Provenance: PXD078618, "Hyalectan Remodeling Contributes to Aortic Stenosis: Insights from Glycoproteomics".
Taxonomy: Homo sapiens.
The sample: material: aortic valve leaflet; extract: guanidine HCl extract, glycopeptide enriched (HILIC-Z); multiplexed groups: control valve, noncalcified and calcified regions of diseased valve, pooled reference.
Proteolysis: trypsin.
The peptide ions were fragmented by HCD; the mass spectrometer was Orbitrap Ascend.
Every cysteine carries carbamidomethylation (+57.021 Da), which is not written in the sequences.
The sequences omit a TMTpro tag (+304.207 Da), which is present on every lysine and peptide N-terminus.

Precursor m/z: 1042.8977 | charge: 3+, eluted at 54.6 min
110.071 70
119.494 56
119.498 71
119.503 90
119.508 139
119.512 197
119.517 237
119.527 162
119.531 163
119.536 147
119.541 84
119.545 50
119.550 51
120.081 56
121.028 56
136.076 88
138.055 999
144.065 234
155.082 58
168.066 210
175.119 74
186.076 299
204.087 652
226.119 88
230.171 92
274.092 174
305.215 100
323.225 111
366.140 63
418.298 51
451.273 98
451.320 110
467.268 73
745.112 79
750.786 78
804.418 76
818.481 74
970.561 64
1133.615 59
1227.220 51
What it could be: none found